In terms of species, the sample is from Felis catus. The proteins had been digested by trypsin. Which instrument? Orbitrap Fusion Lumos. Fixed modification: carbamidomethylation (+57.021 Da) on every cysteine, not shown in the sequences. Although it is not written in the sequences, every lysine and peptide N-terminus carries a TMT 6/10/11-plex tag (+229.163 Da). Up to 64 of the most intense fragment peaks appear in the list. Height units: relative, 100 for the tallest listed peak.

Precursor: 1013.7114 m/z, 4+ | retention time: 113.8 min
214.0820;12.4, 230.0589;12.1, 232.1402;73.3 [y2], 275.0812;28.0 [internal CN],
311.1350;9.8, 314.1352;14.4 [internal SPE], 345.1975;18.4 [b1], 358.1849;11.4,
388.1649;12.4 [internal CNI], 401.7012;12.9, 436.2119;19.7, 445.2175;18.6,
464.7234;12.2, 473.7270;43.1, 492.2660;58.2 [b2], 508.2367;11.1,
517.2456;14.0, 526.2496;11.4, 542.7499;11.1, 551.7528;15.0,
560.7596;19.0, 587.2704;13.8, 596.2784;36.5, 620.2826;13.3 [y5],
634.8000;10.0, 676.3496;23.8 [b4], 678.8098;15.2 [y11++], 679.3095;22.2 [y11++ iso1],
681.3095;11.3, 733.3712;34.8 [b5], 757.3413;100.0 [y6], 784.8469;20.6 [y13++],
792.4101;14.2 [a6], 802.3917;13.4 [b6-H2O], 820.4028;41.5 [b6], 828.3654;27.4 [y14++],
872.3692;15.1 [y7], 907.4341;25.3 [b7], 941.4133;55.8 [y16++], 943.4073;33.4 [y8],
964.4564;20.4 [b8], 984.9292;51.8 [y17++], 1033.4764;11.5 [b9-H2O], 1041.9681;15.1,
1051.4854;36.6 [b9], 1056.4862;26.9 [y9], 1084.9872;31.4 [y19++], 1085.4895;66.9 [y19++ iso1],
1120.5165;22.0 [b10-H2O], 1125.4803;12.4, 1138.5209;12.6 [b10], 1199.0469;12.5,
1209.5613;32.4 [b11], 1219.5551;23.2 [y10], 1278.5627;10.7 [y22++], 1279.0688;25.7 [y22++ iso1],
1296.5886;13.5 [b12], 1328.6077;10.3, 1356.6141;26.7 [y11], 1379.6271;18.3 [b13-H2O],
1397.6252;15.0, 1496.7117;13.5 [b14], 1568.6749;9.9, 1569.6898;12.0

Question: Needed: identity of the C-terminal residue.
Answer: R (arginine).

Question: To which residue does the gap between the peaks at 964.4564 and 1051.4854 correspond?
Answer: Difference 87.0290, in line with serine (S) (residue mass 87.0320).

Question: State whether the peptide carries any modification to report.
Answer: No, there is none to report.

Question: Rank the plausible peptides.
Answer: DFPSGSSGSSASTVCNISISPESPDHYLADHCIDGR [0.99]

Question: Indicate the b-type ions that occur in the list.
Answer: b1, b2, b4, b5, b6, b7, b8, b9, b10, b11, b12 and b14.

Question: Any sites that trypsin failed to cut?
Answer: No missed cleavages.

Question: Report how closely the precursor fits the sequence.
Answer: A theoretical m/z of 1013.7113 puts the error at +0.1 ppm.

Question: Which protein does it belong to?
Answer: Fatty acid synthase (FASN, A0ABI7YDG3), residues 1002 to 1037.